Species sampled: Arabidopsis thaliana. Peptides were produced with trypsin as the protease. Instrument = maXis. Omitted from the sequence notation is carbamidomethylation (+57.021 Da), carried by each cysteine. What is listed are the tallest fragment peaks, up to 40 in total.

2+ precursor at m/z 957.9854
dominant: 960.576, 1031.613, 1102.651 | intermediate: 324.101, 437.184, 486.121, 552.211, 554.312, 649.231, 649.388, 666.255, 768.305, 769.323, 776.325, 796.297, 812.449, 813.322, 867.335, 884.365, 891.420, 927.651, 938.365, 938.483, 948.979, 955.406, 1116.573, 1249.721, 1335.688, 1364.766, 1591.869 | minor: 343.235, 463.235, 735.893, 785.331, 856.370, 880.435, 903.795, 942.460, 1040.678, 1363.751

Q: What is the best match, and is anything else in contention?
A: YCLDNFAAPLTEIFLK
Match confidence: 0.99
Next best: nothing close

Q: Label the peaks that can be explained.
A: b2 at 324.101; b3 at 437.184; b4 at 552.211; b5-17 at 649.231; y5 at 649.388; b5 at 666.255; a6 at 785.331; b6-17 at 796.297; b6 at 813.322; a7 at 856.370; b7-17 at 867.335; b7 at 884.365; b8-17 at 938.365; parent-18^2+ at 948.979; b8 at 955.406; y8 at 960.576; y9 at 1031.613; y10 at 1102.651; y11 at 1249.721; y12 at 1363.751; y14 at 1591.869